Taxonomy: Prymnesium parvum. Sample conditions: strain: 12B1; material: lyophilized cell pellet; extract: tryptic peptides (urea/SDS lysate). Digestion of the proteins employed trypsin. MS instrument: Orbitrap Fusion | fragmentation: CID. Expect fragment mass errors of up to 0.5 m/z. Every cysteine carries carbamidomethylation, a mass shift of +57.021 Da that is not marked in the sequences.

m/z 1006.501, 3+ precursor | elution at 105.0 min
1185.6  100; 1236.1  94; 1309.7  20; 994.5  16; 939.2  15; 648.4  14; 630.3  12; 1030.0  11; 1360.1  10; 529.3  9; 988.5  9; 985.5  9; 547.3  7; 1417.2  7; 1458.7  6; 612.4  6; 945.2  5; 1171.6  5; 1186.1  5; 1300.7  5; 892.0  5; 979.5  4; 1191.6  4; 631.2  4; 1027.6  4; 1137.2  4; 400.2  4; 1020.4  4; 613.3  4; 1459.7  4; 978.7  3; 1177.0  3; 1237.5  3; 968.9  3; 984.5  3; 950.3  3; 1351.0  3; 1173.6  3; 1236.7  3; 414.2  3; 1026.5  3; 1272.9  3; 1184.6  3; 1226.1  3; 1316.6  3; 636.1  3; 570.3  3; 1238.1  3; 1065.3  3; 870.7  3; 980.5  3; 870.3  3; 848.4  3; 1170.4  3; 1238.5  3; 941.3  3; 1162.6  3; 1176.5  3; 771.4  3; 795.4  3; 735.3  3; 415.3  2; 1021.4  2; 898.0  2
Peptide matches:
* AINTFTPDVAQNSDVFLQGEHYGVPGIK (fairly high)
Molecular formula: C136H205N35O43
Matched intensity: 66%
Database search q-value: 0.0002
Taxon: Prymnesium parvum
Observed mass: 3016.481 Da
Order not fixed by the main ion series: A1-N3, D8-V9, Q11-L17, Q18-E20, H21-Y22, G23-V24, P25-K28
Matched peaks:
ion	m/z
y4	414.2
y6	570.3
y8	870.7
y11	1184.6
y18(2+)	994.5
y19(2+)	1030.0
y21(2+)	1137.2
y22(2+)	1185.6
y23(2+)	1236.1
y24(2+)	1309.7
y25(2+)	1360.1
b4	400.2
b5	547.3
b6	648.4
y18-H2O(2+)	985.5
y26-H2O(3+)	939.2
b6-H2O	630.3
b6-H2O iso1	631.2